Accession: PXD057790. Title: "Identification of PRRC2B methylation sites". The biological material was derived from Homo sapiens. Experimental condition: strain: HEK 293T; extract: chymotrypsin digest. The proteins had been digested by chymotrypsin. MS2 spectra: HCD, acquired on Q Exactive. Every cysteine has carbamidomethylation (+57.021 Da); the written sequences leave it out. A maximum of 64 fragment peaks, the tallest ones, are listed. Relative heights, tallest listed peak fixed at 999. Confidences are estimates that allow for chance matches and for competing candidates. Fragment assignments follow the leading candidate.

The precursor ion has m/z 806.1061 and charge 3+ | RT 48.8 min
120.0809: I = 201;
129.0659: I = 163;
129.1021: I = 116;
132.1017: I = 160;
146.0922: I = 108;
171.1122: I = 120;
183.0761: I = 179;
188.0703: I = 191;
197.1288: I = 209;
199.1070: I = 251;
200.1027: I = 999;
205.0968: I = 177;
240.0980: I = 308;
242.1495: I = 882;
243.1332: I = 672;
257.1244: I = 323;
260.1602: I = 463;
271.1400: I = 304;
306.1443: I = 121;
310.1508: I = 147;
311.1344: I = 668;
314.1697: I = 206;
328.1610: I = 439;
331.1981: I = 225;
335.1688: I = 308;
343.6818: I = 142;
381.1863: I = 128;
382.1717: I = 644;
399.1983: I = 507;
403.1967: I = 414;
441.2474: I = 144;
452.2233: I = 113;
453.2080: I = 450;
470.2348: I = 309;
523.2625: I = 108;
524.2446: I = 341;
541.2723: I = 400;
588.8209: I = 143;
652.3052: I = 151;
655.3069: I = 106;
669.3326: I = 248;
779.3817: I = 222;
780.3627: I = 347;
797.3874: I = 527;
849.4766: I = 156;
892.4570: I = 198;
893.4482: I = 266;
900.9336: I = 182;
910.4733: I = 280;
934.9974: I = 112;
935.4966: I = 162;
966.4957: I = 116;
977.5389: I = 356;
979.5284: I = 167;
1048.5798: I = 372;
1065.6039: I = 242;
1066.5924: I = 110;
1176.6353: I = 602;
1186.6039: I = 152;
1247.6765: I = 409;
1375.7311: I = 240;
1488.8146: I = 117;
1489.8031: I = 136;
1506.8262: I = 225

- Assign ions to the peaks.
  132.1017 y1 | 260.1602 y2 | 331.1981 y3 | 1506.8262 y14 | 257.1244 b2 | 328.1610 b3 | 399.1983 b4 | 470.2348 b5 | 541.2723 b6 | 669.3326 b7 | 797.3874 b8 | 910.4733 b9 | 979.5284 b19++ | 242.1495 y2-H2O | 243.1332 y2-NH3 | 314.1697 y3-NH3 | 441.2474 y4-H2O | 1488.8146 y14-H2O | 1489.8031 y14-NH3 | 240.0980 b2-NH3 | 310.1508 b3-H2O | 311.1344 b3-NH3 | 381.1863 b4-H2O | 382.1717 b4-NH3 | 452.2233 b5-H2O | 453.2080 b5-NH3 | 523.2625 b6-H2O | 524.2446 b6-NH3 | 652.3052 b7-NH3 | 779.3817 b8-H2O | 780.3627 b8-NH3 | 892.4570 b9-H2O | 893.4482 b9-NH3 | 934.9974 b18-H2O++ | 935.4966 b18-NH3++ | 200.1027 internal QA | 271.1400 internal QAA

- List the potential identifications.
    QQAAAAQQIPISLHTSLQAQAQL - 0.99

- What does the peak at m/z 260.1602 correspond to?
  Peak at m/z 260.1602, assigned y2: the last 2 residues (QL), charge 1+.

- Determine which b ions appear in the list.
  b2, b3, b4, b5, b6, b7, b8, b9 and b19.

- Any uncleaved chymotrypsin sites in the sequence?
  No cut occurred after L13 and L17, so the count is 2.

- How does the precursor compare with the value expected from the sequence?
  Expected m/z 806.1030; deviation +3.9 ppm.